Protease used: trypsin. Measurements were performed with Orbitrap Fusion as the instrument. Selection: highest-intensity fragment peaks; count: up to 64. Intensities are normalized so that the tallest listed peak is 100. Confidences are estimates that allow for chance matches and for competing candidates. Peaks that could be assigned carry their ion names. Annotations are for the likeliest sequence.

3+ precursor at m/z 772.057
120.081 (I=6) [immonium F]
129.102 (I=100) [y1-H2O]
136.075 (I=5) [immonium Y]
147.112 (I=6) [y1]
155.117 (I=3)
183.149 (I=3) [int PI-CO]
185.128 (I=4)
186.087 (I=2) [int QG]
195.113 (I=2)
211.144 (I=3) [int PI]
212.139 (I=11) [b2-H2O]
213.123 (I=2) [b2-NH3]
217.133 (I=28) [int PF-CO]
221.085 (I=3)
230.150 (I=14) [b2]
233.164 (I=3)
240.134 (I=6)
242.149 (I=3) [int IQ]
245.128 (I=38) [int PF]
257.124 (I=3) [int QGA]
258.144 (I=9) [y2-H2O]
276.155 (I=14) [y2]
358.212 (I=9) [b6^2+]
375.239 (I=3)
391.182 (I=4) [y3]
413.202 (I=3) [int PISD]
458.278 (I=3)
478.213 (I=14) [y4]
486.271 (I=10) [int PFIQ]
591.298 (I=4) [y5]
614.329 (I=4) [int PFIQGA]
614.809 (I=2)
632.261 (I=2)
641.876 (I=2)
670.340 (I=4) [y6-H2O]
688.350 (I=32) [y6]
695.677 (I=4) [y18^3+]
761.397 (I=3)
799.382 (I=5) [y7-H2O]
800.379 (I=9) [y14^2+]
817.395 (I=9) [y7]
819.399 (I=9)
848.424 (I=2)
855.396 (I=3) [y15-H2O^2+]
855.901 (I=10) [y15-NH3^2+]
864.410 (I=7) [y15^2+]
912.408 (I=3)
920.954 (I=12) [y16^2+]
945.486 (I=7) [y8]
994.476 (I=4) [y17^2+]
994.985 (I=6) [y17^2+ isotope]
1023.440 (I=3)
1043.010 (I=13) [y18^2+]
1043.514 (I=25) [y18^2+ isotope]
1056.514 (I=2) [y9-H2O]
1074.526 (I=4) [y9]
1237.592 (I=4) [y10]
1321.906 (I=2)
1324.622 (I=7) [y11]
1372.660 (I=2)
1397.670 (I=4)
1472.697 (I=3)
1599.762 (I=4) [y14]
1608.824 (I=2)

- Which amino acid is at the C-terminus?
  K, lysine.

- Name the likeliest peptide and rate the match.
  TKPFIQGAFSYEKEPISDEK, probability 99%